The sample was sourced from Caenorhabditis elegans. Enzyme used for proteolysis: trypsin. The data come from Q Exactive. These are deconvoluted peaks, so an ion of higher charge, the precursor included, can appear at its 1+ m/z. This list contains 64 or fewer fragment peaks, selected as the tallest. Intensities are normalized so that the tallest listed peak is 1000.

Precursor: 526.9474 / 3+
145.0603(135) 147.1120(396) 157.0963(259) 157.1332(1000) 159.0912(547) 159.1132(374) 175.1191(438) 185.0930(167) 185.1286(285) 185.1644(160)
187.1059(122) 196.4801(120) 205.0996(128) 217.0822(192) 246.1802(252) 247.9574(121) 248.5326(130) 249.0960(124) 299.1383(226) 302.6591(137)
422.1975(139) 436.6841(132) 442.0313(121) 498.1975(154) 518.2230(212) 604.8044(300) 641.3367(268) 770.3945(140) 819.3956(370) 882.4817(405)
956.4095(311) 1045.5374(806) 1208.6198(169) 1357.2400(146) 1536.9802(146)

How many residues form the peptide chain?
Its length is 13 residues.

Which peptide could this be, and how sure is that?
1) IASVYYLQHETVR: near certain, 99%

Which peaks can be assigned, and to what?
157.1332: a_2, 1045.5374: y_8, 175.1191: y_1, 882.4817: y_7, 159.1132: int SV-CO, 604.8044: y_9²⁺, 185.1286: b_2, 641.3367: y_5, 1208.6198: y_9, 187.1059: int SV